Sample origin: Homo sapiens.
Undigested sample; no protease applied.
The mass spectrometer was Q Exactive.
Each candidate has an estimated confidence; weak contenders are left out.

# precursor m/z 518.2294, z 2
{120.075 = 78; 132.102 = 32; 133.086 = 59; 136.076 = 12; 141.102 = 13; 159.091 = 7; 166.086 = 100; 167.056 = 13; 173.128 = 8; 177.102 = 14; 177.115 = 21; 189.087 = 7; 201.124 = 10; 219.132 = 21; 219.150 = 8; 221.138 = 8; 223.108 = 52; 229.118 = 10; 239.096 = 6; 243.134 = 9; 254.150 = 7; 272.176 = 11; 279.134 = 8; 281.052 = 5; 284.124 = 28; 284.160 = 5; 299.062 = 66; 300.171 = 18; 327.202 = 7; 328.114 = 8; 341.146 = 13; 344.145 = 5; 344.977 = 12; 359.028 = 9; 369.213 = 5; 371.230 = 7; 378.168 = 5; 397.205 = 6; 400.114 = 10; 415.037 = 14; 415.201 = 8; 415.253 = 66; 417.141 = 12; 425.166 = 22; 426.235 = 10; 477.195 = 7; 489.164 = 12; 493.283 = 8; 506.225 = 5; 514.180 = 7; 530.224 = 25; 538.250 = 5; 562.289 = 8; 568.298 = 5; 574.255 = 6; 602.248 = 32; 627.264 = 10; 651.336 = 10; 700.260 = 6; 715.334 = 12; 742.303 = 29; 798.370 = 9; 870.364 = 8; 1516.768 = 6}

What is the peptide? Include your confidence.
IWDDPDAGF (99%)

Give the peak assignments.
166.09: y1; 223.11: y2; 506.23: y5; 300.17: b2; 415.20: b3; 530.22: b4; 742.30: b6; 870.36: b8; 272.18: a2; 284.12: internal PDA; 328.11: internal DDP; 341.15: internal PDAG; 417.14: internal WDD; 159.09: immonium W

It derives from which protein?
Natural cytotoxicity triggering receptor 2 (NCR2, O95944), residues 83 to 91.

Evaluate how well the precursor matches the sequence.
The calculated m/z is 518.2245, so the error is +9.4 ppm.

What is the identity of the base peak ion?
m/z 166.086, ion y1, the last residue (F), charge 1+.

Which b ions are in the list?
b2, b3, b4, b6 and b8.